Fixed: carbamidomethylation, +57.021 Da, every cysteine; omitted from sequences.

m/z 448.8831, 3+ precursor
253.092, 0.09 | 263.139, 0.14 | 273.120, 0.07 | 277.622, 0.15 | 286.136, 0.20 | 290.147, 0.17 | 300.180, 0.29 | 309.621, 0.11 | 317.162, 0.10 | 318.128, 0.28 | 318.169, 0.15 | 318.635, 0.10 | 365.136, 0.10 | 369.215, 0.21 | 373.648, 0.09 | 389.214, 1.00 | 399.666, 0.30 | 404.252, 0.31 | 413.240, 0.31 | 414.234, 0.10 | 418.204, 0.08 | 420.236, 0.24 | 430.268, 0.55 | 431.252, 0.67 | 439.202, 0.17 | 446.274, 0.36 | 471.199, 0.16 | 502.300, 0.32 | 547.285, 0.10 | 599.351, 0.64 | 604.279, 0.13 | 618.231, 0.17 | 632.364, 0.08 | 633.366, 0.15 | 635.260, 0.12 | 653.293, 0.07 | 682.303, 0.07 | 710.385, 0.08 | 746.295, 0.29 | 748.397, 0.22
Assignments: 290.147 y2 +DR, 389.214 y3 +V, 502.300 y4 +I, 599.351 y5 +P, 300.180 y5^2+, 471.199 b4, 618.231 b5 +M[Oxidation], 309.621 b5^2+, 746.295 b6 +Q, 373.648 b6^2+, 273.120 y2-17, 710.385 y6-17, 365.136 b6-17^2+
Suggested sequence: AFHDM[Oxidation]QPIVDR
Match confidence: 0.99
Close rivals: none found
PTMs: oxidation on M5
Theoretical neutral mass: 1343.6292 Da
Precursor error: -1.3 ppm
Bonds covered: 6 of 10
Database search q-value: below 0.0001
Measured neutral mass: 1343.627 Da
Order not fixed by the main ion series: A1-D4, D10-R11

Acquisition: Digestion enzyme: trypsin. Setup: Orbitrap Exploris 480, HCD.